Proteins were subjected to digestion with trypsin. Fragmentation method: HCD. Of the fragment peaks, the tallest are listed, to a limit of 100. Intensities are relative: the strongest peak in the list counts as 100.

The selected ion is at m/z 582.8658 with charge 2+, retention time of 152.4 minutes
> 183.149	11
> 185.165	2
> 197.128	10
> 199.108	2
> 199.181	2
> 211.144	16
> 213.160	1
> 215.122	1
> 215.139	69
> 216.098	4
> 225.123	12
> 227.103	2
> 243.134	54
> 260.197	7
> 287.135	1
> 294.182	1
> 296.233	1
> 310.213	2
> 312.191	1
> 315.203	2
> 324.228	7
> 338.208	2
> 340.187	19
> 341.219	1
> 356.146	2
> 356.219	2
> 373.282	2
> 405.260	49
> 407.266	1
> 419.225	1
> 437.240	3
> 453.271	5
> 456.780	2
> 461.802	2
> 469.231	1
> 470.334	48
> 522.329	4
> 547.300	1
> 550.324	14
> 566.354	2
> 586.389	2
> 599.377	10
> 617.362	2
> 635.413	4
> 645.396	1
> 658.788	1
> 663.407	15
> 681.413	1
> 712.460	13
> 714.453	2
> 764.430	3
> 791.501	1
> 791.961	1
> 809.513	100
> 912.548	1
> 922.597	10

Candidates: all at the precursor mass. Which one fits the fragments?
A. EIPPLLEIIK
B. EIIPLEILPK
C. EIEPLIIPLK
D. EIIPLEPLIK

Answer: D

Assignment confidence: almost certain, 99%
Peak identities: 260.20 (y2+ +IK), 373.28 (y3+ +L), 470.33 (y4+ +P), 599.38 (y5+ +E), 712.46 (y6+ +L), 809.51 (y7+ +P), 405.26 (y7++), 922.60 (y8+ +I), 461.80 (y8++), 243.13 (b2+ +EI), 356.22 (b3+ +I), 453.27 (b4+ +P), 566.35 (b5+ +L), 791.50 (y7-H2O+), 225.12 (b2-H2O+), 338.21 (b3-H2O+), 215.14 (a2+), 183.15 (IP-CO internal), 199.11 (EP-CO internal), 211.14 (IP internal), 227.10 (EP internal), 324.23 (IIP internal), 340.19 (PLE internal), 437.24 (PLEP internal), 550.32 (PLEPL internal), 663.41 (PLEPLI internal)